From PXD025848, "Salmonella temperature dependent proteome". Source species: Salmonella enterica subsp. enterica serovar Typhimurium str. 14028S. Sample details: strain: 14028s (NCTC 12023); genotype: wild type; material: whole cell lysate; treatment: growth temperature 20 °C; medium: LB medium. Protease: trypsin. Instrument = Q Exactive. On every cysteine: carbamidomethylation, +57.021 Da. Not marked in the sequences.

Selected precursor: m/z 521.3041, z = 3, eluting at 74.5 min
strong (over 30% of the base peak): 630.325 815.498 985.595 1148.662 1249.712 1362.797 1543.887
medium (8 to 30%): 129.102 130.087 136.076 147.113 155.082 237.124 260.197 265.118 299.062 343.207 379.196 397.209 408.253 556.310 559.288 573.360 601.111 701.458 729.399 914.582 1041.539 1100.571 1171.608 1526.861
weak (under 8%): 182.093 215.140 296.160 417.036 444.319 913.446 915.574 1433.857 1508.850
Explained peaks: y1 = 147.113; y2 = 260.197; y4 = 444.319; y5 = 573.360; y6 = 701.458; y7 = 815.498; y7 2+ = 408.253; y8 = 914.582; y9 = 985.595; y10 = 1148.662; y11 = 1249.712; y12 = 1362.797; y13 = 1433.857; y1-H2O = 129.102; y1-NH3 = 130.087; b2-H2O = 182.093; b3-NH3 = 296.160; b4-NH3 = 397.209; b5-H2O = 559.288; b6-H2O = 630.325; b7-H2O = 729.399; b10-H2O = 1100.571; b11-H2O = 1171.608; int(LT) = 215.140; int(TY-CO) = 237.124; int(TY) = 265.118; imm Y = 136.076
Best match: QALTYAVNKEAIIK
P(correct): 0.99
Other candidates: none
Modifications: none
Monoisotopic mass: 1560.8875 Da
Precursor mass error: +1.9 ppm
Backbone bonds with an ion: 12 of 13
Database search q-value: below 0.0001
Order taken from the database: A11-I12